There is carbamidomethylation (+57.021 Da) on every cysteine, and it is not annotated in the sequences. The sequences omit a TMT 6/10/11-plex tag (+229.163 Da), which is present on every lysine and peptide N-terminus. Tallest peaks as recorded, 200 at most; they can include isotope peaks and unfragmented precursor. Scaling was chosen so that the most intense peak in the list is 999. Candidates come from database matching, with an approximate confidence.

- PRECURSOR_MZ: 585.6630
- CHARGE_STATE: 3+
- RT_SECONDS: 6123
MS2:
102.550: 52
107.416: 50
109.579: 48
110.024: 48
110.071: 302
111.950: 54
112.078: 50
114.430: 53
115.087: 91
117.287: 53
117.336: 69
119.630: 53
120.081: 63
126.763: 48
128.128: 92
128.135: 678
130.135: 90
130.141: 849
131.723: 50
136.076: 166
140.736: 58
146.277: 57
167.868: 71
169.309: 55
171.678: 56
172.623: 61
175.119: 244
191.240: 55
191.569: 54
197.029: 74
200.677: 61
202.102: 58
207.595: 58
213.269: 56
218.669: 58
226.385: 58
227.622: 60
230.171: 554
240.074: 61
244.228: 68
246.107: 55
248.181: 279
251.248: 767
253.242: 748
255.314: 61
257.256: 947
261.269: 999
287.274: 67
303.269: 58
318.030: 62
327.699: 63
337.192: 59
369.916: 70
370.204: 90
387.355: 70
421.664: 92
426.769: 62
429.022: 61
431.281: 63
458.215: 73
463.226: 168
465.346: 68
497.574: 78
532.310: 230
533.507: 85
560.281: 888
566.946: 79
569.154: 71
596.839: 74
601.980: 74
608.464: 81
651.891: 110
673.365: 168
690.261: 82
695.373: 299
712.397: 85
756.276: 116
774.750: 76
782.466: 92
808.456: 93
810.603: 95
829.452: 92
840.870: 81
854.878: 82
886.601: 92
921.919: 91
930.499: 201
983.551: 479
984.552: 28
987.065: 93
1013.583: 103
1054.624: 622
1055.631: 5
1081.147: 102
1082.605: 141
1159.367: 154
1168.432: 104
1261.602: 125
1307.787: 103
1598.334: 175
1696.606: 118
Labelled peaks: 175.119 [y1], 463.226 [y4], 560.281 [y5], 673.365 [y6], 829.452 [y8], 930.499 [y9], 712.397 [b3], 983.551 [b6], 532.310 [b2-NH3], 695.373 [b3-NH3], 808.456 [b4-NH3], 136.076 [imm Y], 230.171 [tag ion], 128.128 [reporter ion], 128.135 [reporter ion], 130.135 [reporter ion], 130.141 [reporter ion], 984.552 [b6 isotope]
Best match: RYYITGVLPSNSR [0.99]
Formula: C76[13C]4H128N21[15N]O22
Precursor error: -0.4 ppm
Explained intensity: 34%
Bonds covered: 8 of 12
Species: Mytilus galloprovincialis

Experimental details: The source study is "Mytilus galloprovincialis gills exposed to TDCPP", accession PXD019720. Sample source (organism): Mytilus galloprovincialis. Conditions of this sample: run type: fraction series; material: gills; mixed conditions: control, solvent control (acetone) and TDCPP 10 µg/L at 7 and 28 days; extract: high pH reversed-phase peptide fraction; fraction: fraction 8. Proteins were proteolysed with trypsin. The instrument in this experiment was LTQ Orbitrap Elite.